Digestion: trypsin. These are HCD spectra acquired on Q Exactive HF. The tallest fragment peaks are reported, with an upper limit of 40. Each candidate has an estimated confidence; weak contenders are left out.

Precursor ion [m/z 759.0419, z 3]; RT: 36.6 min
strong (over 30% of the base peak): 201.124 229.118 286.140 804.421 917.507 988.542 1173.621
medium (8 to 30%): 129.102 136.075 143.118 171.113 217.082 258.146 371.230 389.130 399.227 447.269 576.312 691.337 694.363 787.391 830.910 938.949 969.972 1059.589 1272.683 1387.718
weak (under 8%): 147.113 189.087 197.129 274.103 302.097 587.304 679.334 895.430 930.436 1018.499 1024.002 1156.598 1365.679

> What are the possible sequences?
DLGLSESGEDVNAAILDESGRK
Assignment confidence: 0.99

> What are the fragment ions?
286.140 = b3; 201.124 = a2; 229.118 = b2; 804.421 = y7; 1173.621 = y11; 988.542 = y9; 917.507 = y8; 576.312 = y5; 938.949 = y18^2; 691.337 = y6; 830.910 = y16^2; 1059.589 = y10; 143.118 = int(LG-CO); 787.391 = y15^2; 389.130 = int(SGED); 129.102 = y1-H2O; 447.269 = y4; 217.082 = int(SE); 1272.683 = y12; 171.113 = int(LG); 399.227 = b4; 1387.718 = y13; 371.230 = a4; 694.363 = y13^2; 258.146 = a3; 189.087 = int(SE-CO); 895.430 = y17^2; 930.436 = y18-NH3^2; 1024.002 = y20^2; 302.097 = int(GED); 1156.598 = y11-NH3; 147.113 = y1; 274.103 = int(ESG)

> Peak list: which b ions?
b2, b3 and b4.